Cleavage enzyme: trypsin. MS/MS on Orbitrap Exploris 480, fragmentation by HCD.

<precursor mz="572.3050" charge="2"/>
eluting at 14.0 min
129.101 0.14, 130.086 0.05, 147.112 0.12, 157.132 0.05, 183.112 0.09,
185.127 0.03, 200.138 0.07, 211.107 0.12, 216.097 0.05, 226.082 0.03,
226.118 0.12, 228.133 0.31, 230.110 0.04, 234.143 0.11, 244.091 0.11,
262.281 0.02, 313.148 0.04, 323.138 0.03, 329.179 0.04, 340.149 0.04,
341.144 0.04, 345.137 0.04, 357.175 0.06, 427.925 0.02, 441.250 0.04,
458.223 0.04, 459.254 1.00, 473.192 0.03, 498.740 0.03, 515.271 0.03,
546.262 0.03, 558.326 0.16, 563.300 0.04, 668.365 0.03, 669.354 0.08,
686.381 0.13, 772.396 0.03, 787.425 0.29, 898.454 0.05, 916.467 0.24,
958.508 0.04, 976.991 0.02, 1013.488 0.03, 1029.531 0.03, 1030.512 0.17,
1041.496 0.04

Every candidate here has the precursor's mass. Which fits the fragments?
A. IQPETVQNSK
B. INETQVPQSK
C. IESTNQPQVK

Answer: B
The matched b and y ions number 4 for A, 11 for B and 2 for C.

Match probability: 99%
Peak assignments: {"y1-H2O": 129.10, "y1-NH3": 130.09, "y1": 147.11, "a2": 200.14, "b2-NH3": 211.11, "QS internal": 216.10, "NE-H2O internal": 226.08, "PQ internal": 226.12, "b2": 228.13, "y2": 234.14, "NE internal": 244.09, "PQS internal": 313.15, "a3": 329.18, "b3-NH3": 340.15, "NET internal": 345.14, "b3": 357.18, "b4": 458.22, "y4": 459.25, "y5": 558.33, "precursor-H2O 2+": 563.30, "y6-H2O": 668.37, "y6-NH3": 669.35, "y6": 686.38, "y7": 787.43, "y8-H2O": 898.45, "y8": 916.47, "y9-NH3": 1013.49, "y9": 1030.51}